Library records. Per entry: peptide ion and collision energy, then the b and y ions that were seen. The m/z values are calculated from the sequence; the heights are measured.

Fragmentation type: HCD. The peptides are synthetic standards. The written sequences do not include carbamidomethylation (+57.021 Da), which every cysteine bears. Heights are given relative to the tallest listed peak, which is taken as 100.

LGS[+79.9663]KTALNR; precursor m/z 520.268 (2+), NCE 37
171.113 3 b2
175.119 13 y1
289.162 6 y2
338.111 1 b3
351.716 5 y6^2
402.246 14 y3
473.283 53 y4
574.331 100 y5
702.426 11 y6

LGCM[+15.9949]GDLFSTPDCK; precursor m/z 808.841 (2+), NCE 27
147.113 2 y1
307.143 32 y2
331.143 14 b3
422.170 6 y3
478.179 7 b4
519.223 100 y4
535.200 2 b5
620.271 22 y5
643.773 3 y11^2
650.227 13 b6
707.303 42 y6
723.789 25 y12^2
752.299 12 y13^2
763.311 9 b7
854.371 37 y7
910.380 12 b8
967.455 19 y8
997.412 5 b9
1082.482 8 y9
1098.459 6 b10
1139.504 27 y10
1286.539 14 y11
1310.539 3 b12

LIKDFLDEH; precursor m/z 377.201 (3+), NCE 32
156.077 100 y1
227.175 3 b2
285.119 26 y2
400.146 40 y3
452.214 15 y7^2
470.297 7 b4
508.756 1 y8^2
513.230 14 y4
617.366 4 b5
660.299 14 y5
775.326 28 y6
903.421 6 y7

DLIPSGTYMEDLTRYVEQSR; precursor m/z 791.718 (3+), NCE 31
175.119 3 y1
229.118 26 b2
342.202 4 b3
390.210 2 y3
576.312 4 y9^2
633.826 2 y10^2
698.347 1 y11^2
763.867 3 y12^2
781.384 1 y6
845.399 5 y13^2
895.923 2 y14^2
924.433 12 y15^2
967.949 17 y16^2
1016.476 100 y17^2
1073.018 3 y18^2
1151.617 1 y9

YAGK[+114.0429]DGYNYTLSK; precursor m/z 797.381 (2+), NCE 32
147.113 18 y1
234.145 64 y2
235.108 25 b2
292.129 6 b3
347.229 29 y3
448.277 32 y4
534.267 11 b4
611.340 20 y5
649.294 10 b5
651.820 15 y10^2
680.331 17 y11^2
706.315 4 b6
715.849 8 y12^2
725.383 23 y6
869.379 6 b7
888.446 15 y7
945.468 58 y8
983.422 8 b8
1060.495 100 y9
1146.485 3 b9
1247.533 3 b10
1302.632 6 y10
1359.654 18 y11
1430.691 5 y12

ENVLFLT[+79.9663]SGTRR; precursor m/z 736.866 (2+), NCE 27
175.119 36 y1
244.093 44 b2
343.161 75 b3
456.245 39 b4
509.247 37 y8^2
565.790 70 y9^2
576.321 100 y5
603.314 28 b5
615.324 42 y10^2
672.345 39 y11^2
716.398 10 b6
757.335 52 y6
870.419 40 y7
1017.488 47 y8
1130.572 25 y9
1298.614 14 b11

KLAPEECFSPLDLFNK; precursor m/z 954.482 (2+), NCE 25
147.113 10 y1
242.186 9 b2
261.156 41 y2
313.223 70 b3
408.224 30 y3
410.276 2 b4
521.308 47 y4
539.319 10 b5
636.335 15 y5
668.361 15 b6
685.326 2 y11^2
694.332 20 b12^2
750.874 14 b13^2
798.374 74 y13^2
824.408 7 b14^2
828.392 6 b7
833.893 86 y14^2
846.472 31 y7
881.429 7 b15^2
890.435 11 y15^2
933.504 24 y8
975.460 18 b8
1062.492 29 b9
1080.572 12 y9
1240.603 18 y10
1272.629 10 b11
1369.646 14 y11
1387.656 40 b12
1498.688 4 y12
1500.740 23 b13
1595.741 100 y13
1647.809 21 b14
1666.778 15 y14
1761.852 6 b15
1779.862 6 y15

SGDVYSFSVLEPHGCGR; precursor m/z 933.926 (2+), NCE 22
175.119 2 y1
232.140 5 y2
260.088 6 b3
359.156 10 b4
392.171 3 y3
449.193 14 y4
522.219 9 b5
586.251 3 y5
609.251 6 b6
629.803 2 y11^2
673.320 9 y12^2
683.304 100 y6
754.851 18 y13^2
756.320 7 b7
804.385 17 y14^2
812.347 40 y7
843.352 8 b8
861.899 4 y15^2
890.410 1 y16^2
925.431 84 y8
942.420 8 b9
1024.499 12 y9
1055.504 13 b10
1111.531 29 y10
1184.547 21 b11
1258.600 14 y11
1345.632 16 y12
1418.659 4 b13
1508.695 9 y13
1635.711 1 b15

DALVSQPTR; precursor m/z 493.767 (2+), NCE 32
175.119 4 y1
187.071 30 b2
300.155 33 b3
373.219 18 y3
399.224 3 b4
501.278 7 y4
588.310 100 y5
687.378 67 y6
800.462 14 y7

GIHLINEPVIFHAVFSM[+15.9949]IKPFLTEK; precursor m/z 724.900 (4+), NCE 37
147.113 30 y1
171.113 7 b2
276.155 6 y2
308.172 100 b3
377.203 22 y3
421.256 48 b4
437.743 15 b8^2
490.287 13 y4
534.340 18 b5
555.301 5 y14^3
605.331 4 y10^2
637.356 11 y5
648.383 10 b6
685.883 12 b12^2
721.401 10 b13^2
728.399 9 y12^2
734.408 88 y6
750.406 6 y19^3
763.918 12 y13^2
770.935 9 b14^2
777.425 45 b7
832.447 14 y14^2
862.503 17 y7
874.478 7 b8
905.982 9 y15^2
962.524 8 y16^2
973.547 17 b9
975.587 7 y8
1060.584 5 y18^2
1086.631 6 b10
1209.655 5 y10
1233.699 6 b11
1526.829 5 y13

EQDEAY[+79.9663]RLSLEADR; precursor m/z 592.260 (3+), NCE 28
175.119 14 y1
258.108 4 b2
290.146 1 y2
302.158 4 y5^2
361.183 16 y3
480.267 8 y8^2
490.226 29 y4
601.782 39 y9^2
603.310 24 y5
637.300 73 y10^2
690.342 19 y6
701.822 29 y11^2
759.335 100 y12^2
803.426 4 y7

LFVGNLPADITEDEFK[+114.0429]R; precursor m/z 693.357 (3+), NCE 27
175.119 7 y1
261.160 69 b2
360.228 6 b3
404.701 1 y5^2
417.257 7 y2
469.222 2 y6^2
519.746 6 y7^2
531.293 6 b5
564.325 10 y3
576.288 2 y8^2
633.802 2 y9^2
644.377 10 b6
669.320 2 y10^2
693.368 19 y4
717.847 100 y11^2
774.389 19 y12^2
808.395 20 y5
831.410 4 y13^2
859.921 22 y14^2
909.455 30 y15^2
927.493 6 b9
937.437 17 y6
982.989 3 y16^2
1038.485 28 y7
1040.578 2 b10
1151.569 6 y8
1266.596 6 y9
1337.633 4 y10
1434.686 30 y11

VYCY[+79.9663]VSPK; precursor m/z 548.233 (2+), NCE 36
147.113 13 y1
244.166 55 y2
263.139 11 b2
331.198 51 y3
417.167 9 y6^2
423.170 3 b3
430.266 18 y4
498.698 13 y7^2
666.199 8 b4
673.296 39 y5
833.326 100 y6
996.390 29 y7

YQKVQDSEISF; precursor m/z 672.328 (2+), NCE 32
166.086 69 y1
253.118 100 y2
292.129 26 b2
366.202 3 y3
381.693 2 b6^2
420.224 7 b3
425.209 2 b7^2
489.730 11 b8^2
519.293 20 b4
582.277 2 y5
647.351 10 b5
762.378 9 b6
825.362 2 y7
849.410 6 b7
978.453 40 b8
1052.526 8 y9
1091.537 9 b9
1178.569 2 b10